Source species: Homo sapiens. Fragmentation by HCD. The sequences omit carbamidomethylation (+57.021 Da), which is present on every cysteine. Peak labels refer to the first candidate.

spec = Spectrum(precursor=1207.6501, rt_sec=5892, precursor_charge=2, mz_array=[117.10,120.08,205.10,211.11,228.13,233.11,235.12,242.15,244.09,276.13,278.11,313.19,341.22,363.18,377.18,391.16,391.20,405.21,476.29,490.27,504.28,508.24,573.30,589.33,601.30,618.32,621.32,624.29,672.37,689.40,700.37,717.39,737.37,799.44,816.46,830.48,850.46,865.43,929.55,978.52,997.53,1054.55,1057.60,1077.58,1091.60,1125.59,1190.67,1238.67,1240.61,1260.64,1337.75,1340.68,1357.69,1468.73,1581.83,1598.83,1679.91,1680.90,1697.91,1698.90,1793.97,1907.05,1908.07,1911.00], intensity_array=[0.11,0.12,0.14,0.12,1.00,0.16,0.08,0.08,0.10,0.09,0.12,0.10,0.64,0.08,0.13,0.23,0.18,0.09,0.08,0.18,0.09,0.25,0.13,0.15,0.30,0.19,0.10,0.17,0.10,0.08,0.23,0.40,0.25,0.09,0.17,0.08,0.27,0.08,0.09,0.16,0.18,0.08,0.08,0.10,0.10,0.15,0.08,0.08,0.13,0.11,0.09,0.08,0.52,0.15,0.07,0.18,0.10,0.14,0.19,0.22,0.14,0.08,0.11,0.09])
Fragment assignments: 233.11 [y2+], 508.24 [y5+], 621.32 [y6+], 1260.64 [y11+], 1357.69 [y12+], 1598.83 [y14+], 1697.91 [y15+], 1911.00 [y17+], 228.13 [b2+], 341.22 [b3+], 504.28 [b4+], 618.32 [b5+], 717.39 [b6+], 816.46 [b7+], 929.55 [b8+], 1057.60 [b9+], 1680.90 [b14+], 1793.97 [b15+], 1907.05 [b16+], 1091.60 [b19++], 1468.73 [y13-NH3+], 211.11 [b2-NH3+], 601.30 [b5-NH3+], 700.37 [b6-NH3+], 799.44 [b7-NH3+], 476.29 [a4+], 689.40 [a6+], 205.10 [internal-FG], 235.12 [internal-PH], 242.15 [internal-QL], 244.09 [internal-GAD], 276.13 [internal-FGA], 278.11 [internal-YN], 313.19 [internal-NVV], 363.18 [internal-QPH], 377.18 [internal-YNV], 391.16 [internal-FGAD], 391.20 [internal-LYN], 405.21 [internal-QLY], 490.27 [internal-LYNV], 624.29 [internal-PHQNF], 737.37 [internal-PHQNFL], 120.08 [imm F], 1698.90 [y15+ iso1], 1908.07 [b16+ iso1]
Proposed peptides:
  VQLYNVVLQPHQNFLLFGADV: 0.99
Chemical formula: C114H172N28O30
Error: +2.6 ppm
Matched intensity: 79%
Bond coverage: 13 of 20
Organism: Homo sapiens
Precursor neutral mass: 2413.286 Da